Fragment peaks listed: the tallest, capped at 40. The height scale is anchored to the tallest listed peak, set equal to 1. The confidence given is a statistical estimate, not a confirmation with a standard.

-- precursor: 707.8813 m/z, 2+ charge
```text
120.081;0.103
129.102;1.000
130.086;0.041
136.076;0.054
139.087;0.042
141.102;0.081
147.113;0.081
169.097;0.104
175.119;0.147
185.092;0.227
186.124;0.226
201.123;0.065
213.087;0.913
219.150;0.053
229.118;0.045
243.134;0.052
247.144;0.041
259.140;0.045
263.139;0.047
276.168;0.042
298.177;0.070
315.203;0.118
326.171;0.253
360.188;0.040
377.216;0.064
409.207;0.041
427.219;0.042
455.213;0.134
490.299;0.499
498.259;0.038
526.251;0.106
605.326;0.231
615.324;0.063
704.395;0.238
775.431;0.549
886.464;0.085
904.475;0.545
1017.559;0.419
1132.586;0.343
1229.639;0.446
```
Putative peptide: GKPDIEAVDLTTR 0.99
PTMs: none | Bond coverage: 11 of 12 | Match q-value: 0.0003 | Taxon: Treponema denticola | Observed mass: 1413.748 Da | Residues the ladder does not order: G1-K2
Peak annotations: 169.097 (b_2-NH3); 175.119 (y_1); 185.092 (PD-CO internal); 186.124 (b_2); 201.123 (DI-CO internal); 213.087 (PD internal); 229.118 (DI internal); 243.134 (IE internal); 259.140 (y_2-NH3); 276.168 (y_2); 326.171 (PDI internal); 360.188 (y_3-NH3); 377.216 (y_3); 455.213 (PDIE internal); 490.299 (y_4); 526.251 (PDIEA internal); 605.326 (y_5); 615.324 (y_11++); 704.395 (y_6); 775.431 (y_7); 886.464 (y_8-H2O); 904.475 (y_8); 1017.559 (y_9); 1132.586 (y_10); 1229.639 (y_11)

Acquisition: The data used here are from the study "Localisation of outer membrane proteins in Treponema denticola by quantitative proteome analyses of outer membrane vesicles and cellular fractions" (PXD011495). The biological material was derived from Treponema denticola ATCC 35405. Sample conditions: strain: ATCC 35405. The digesting enzyme was trypsin. Tandem mass spectra were obtained on Q Exactive by means of HCD fragmentation.